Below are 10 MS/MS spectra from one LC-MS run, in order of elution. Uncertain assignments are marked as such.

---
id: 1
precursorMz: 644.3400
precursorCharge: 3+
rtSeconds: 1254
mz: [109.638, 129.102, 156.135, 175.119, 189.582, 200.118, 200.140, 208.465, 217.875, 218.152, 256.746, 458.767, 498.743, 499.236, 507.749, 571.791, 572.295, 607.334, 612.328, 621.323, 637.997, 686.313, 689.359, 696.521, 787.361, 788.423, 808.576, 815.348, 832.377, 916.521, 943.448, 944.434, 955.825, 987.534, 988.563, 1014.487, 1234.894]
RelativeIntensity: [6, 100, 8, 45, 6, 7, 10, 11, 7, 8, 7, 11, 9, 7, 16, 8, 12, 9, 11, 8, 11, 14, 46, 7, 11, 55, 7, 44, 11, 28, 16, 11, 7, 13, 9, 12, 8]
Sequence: no peptide assigned
Neutral mass: 1929.998 Da

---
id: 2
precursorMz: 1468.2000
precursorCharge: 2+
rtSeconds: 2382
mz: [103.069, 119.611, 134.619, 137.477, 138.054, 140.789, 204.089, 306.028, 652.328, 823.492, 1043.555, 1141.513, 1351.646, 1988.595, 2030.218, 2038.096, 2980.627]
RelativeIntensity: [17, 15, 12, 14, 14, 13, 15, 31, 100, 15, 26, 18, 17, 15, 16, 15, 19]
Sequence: IQVSSEKEAAPDAGAEPITADSDPAYSSK at M+1
Confidence: 0.55
Other possibilities: anything else (prob. 0.45)
Neutral mass: 2934.385 Da (M+1 peak)
Peak annotations: 652.328: y6, 1043.555: b10, 1141.513: y11, 1351.646: y13

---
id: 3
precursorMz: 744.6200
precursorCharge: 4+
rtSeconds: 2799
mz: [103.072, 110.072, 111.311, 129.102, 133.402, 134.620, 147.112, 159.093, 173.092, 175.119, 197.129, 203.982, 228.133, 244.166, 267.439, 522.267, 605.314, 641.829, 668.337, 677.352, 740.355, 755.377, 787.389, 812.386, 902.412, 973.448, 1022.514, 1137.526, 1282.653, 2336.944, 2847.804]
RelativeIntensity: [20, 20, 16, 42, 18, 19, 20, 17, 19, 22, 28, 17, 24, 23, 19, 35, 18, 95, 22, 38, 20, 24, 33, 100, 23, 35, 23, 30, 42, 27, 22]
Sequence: RPETPSSGPLDEEGAVAPVLAN[+0.9840]GHAPYSR
Confidence: 0.90
Other possibilities: none in contention
Mods: deamidation on N22
Bond coverage: 11 of 28
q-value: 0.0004
Neutral mass: 2974.451 Da
Peak annotations: 812.386: b8, 641.829: y12^2, 1282.653: y12, 677.352: y13^2, 522.267: y4, 973.448: y9, 787.389: y7, 197.129: internal PV, 228.133: internal GAV, 755.377: b7, 1022.514: b10, 902.412: y8, 668.337: b6, 175.119: y1, 740.355: prec-NH3^4, 110.072: H immonium

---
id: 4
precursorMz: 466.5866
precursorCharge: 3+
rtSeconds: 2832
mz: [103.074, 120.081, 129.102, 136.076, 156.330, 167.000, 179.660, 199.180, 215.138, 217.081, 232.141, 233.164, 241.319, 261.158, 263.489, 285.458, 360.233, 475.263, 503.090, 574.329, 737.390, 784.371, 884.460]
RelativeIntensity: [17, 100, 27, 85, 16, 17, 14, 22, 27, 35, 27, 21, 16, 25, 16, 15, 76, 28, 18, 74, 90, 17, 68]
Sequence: ASELLFYVN[+0.9840]GRK
Confidence: 0.90
Other possibilities: none in contention
Mods: deamidation on N9
Bond coverage: 5 of 11
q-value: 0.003
Neutral mass: 1396.738 Da
Peak annotations: 120.081: F immonium, 737.390: y6, 136.076: Y immonium, 360.233: y3, 574.329: y5, 884.460: y7, 217.081: internal SE, 475.263: y4, 129.102: y1-H2O, 261.158: internal LF, 233.164: internal LF-CO

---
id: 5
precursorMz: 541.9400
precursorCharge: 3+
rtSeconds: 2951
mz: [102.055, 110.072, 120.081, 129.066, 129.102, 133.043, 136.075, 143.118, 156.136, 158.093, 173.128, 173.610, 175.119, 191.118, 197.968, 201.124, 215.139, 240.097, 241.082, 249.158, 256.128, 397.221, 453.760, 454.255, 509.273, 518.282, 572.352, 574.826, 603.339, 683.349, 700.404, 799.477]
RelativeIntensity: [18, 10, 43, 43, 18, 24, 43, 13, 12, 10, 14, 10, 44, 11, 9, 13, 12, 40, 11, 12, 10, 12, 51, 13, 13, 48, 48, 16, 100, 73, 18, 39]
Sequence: EQC[+57.0215]GLELSIDRFR at M+1
Confidence: 0.99
Other possibilities: none in contention
Mods: carbamidomethylation on C3
Bond coverage: 7 of 12
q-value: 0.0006
Neutral mass: 1622.798 Da (M+1 peak)
Peak annotations: 603.339: y10^2, 683.349: y11^2, 453.760: y7^2, 518.282: y8^2, 175.119: y1, 120.081: F immonium, 240.097: b2-H2O, 133.043: C(cam) immonium, 102.055: a1, 574.826: y9^2, 173.128: internal LS-CO, 201.124: internal LS, 509.273: y8-H2O^2, 397.221: y6^2, 241.082: b2-NH3, 158.093: y1-NH3

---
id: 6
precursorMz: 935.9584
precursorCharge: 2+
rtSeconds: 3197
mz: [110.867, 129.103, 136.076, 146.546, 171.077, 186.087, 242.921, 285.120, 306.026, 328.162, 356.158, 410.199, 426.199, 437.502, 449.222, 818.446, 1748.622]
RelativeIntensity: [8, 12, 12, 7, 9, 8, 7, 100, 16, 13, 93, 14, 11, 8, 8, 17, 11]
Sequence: [+42.0106]-GANAVGYTNYPDNVVFK
Confidence: 0.40
Other possibilities: anything else (prob. 0.60)
Neutral mass: 1869.902 Da
Peak annotations: 285.120: b3, 356.158: b4, 818.446: y7, 328.162: a4, 136.076: Y immonium, 129.103: y1-H2O, 426.199: internal PDNV, 171.077: b2, 186.087: internal AN

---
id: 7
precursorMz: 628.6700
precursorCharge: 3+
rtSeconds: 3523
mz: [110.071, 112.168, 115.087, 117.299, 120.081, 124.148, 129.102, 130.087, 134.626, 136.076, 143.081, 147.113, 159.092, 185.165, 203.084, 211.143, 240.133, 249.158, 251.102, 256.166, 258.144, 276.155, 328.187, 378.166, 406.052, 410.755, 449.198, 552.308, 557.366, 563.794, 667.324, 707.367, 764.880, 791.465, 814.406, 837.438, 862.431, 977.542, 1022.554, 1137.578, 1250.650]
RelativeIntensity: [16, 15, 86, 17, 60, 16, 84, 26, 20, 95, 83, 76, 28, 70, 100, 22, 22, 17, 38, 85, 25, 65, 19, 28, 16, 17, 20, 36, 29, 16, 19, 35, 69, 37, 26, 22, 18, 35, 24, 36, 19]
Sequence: AALVDYLDGKAVDYIEK at M+1
Confidence: 0.99
Other possibilities: none in contention
Mods: none
Bond coverage: 12 of 16
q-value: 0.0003
Neutral mass: 1882.988 Da (M+1 peak)
Peak annotations: 136.076: Y immonium, 115.087: a2, 256.166: b3, 129.102: y1-H2O, 143.081: b2, 147.113: y1, 764.880: y13^2, 276.155: y2, 552.308: y4, 1137.578: y10, 707.367: y12^2, 378.166: internal VDY, 814.406: y14^2, 130.087: y1-NH3, 258.144: y2-H2O, 1022.554: y9, 837.438: y7, 328.187: internal LVD, 1250.650: y11, 667.324: y5, 862.431: y15-NH3^2

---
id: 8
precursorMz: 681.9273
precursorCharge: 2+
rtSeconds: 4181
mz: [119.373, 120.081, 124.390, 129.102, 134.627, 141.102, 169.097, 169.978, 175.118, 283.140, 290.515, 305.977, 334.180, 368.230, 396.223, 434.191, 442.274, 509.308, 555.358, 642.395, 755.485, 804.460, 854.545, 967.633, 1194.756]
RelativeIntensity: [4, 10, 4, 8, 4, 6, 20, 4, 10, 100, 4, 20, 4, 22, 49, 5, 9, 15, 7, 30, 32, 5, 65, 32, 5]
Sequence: [+26.0157]-AANLIVLSLPVAR
Confidence: 0.90
Other possibilities: none in contention
Mods: an acetaldehyde adduct on the N-terminus
Bond coverage: 9 of 12
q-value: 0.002
Neutral mass: 1361.840 Da
Peak annotations: 283.140: b3, 854.545: y8, 396.223: b4, 755.485: y7, 967.633: y9, 642.395: y6, 368.230: a4, 169.097: b2, 509.308: b5, 175.118: y1, 442.274: y4, 555.358: y5, 141.102: a2, 1194.756: y11

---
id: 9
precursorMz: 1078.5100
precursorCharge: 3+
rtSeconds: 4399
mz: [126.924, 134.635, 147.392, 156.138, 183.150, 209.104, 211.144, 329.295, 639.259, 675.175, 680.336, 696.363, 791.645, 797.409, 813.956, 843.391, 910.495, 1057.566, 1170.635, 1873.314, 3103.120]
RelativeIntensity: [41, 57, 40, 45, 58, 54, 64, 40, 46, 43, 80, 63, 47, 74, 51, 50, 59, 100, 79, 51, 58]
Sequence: HATGEAIYC[+57.0215]DDM[+15.9949]PLVDQELFLTFVTSSR at M+2
Confidence: 0.80
Other possibilities: HATGEAIYC[+57.0215]DDMP[+15.9949]LVDQELFLTFVTSSR at M+2 (prob. 0.10)
The doubt is over which residue is modified.
Neutral mass: 3232.508 Da (M+2 peak)
Peak annotations for the first candidate: 1057.566: y9, 680.336: b7, 1170.635: y10, 797.409: y7, 211.144: internal PL, 696.363: y6, 910.495: y8, 183.150: internal PL-CO, 209.104: b2, 843.391: b8

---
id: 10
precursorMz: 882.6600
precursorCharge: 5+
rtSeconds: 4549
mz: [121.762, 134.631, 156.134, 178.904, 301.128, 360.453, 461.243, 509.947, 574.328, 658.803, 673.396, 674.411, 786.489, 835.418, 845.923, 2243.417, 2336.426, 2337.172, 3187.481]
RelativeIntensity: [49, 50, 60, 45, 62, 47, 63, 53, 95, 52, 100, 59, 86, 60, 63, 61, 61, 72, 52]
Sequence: HYVGELYNYGVDHLGEEAILQVHDKEVLASQLLVLTGQR at M+3
Confidence: 0.25
Other possibilities: HYVGELYN[+0.9840]YGVDHLGEEAILQVHDKEVLASQLLVLTGQR at M+2 (prob. 0.20); HYVGELYNYGVDHLGEEAILQ[+0.9840]VHDKEVLASQLLVLTGQR at M+2 (prob. 0.05); anything else (prob. 0.50)
The extra dalton could be deamidation or an isotope peak.
Neutral mass: 4408.264 Da (M+3 peak)
Peak annotations for the first candidate: 673.396: y6, 574.328: y5, 461.243: y4, 301.128: b2

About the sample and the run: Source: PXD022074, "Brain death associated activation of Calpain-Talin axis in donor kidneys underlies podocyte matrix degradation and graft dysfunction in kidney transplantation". The biological material was derived from Homo sapiens. Proteins were digested with trypsin. The measurements were made on Q Exactive HF.